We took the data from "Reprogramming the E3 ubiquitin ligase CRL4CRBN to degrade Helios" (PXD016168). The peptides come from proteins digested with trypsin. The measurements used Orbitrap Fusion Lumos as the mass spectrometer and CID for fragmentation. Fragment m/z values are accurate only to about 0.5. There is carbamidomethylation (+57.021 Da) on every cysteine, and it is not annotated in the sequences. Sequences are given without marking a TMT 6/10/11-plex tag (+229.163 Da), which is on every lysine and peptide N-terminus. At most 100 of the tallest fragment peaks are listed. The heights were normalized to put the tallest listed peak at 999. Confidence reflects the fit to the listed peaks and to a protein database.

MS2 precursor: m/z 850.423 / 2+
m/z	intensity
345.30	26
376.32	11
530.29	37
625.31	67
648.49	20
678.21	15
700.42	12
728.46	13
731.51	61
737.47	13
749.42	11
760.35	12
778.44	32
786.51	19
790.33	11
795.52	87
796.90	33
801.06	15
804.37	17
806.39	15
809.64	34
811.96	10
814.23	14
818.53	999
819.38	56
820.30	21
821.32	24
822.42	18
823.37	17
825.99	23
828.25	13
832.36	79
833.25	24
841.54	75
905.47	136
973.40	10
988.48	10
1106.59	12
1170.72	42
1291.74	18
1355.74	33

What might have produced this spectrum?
{"DGQPYDM(ox)GGSAK": "99%"}

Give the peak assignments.
b1 (345.30), y1 (376.32), b3 (530.29), y5 (648.49), y6-NH3 (778.44), y6 (795.52), prec-H2O(2+) (841.54), b6 (905.47), y9 (1170.72), y11 (1355.74)

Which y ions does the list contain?
y1, y5, y6, y9 and y11.

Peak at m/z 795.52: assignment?
The identity of the m/z 795.52 peak is y6: the last 6 residues (MGGSAK), charge 1+.

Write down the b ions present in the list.
b1, b3 and b6.

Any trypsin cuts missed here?
There are none.